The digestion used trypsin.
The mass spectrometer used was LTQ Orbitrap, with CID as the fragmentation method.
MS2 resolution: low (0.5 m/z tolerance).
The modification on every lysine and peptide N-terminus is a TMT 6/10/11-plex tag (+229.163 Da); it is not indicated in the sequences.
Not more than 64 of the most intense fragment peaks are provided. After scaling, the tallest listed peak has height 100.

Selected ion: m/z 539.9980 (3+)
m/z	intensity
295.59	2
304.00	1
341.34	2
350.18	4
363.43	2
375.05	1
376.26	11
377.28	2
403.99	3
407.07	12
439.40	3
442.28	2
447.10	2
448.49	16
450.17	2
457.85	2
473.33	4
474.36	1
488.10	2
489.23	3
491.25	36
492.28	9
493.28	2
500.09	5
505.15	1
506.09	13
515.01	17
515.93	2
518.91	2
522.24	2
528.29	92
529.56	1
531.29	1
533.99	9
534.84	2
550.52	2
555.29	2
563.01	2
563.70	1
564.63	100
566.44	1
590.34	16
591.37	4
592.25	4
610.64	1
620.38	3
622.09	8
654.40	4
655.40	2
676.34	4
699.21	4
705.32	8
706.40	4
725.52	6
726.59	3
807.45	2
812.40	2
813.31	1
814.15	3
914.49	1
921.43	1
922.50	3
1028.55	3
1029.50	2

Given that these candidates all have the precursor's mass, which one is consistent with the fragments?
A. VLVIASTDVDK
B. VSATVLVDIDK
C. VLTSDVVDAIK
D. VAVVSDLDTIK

A, sequence VLVIASTDVDK. Compare the matched b and y ions: 12 for A, 4 for B, 3 for C and 6 for D.

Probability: 99%
Assignments: 564.63 [b9++], 491.25 [y2], 515.01 [b8++], 590.34 [y3], 448.49 [b7-H2O++], 407.07 [b6++], 376.26 [y1], 533.99 [precursor-H2O+++], 492.28 [y2 isotope], 705.32 [y4], 622.09 [b10++], 725.52 [b5], 706.40 [y4 isotope], 654.40 [b4], 591.37 [y3 isotope], 473.33 [y2-H2O], 726.59 [b5 isotope], 1028.55 [b8], 812.40 [b6], 655.40 [b4 isotope], 442.28 [b2], 377.28 [y1 isotope], 1029.50 [b8 isotope], 474.36 [y2-H2O isotope], 813.31 [b6 isotope]